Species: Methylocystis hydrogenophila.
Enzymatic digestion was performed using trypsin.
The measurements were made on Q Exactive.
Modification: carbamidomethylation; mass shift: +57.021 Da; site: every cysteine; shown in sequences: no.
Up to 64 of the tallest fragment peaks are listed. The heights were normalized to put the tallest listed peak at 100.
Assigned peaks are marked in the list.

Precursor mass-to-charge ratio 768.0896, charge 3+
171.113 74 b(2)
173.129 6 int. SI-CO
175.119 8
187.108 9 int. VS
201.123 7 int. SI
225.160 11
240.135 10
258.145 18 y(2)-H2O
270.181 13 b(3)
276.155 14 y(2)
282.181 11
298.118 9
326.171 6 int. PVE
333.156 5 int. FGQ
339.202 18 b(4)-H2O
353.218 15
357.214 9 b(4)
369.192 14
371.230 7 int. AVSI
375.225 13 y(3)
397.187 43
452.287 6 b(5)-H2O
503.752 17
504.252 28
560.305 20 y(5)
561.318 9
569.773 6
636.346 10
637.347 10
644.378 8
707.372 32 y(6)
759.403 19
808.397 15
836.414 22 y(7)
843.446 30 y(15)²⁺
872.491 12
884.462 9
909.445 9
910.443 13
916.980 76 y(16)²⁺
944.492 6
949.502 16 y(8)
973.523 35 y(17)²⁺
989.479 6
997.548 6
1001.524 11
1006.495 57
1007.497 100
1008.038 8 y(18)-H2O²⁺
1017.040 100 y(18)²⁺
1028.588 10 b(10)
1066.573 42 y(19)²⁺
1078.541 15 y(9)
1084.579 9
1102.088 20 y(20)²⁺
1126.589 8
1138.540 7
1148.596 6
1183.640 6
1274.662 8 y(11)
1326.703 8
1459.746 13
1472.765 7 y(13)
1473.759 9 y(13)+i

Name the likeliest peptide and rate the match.
VAVSIFGRPTPVELEFGQVEK
P(correct): 90%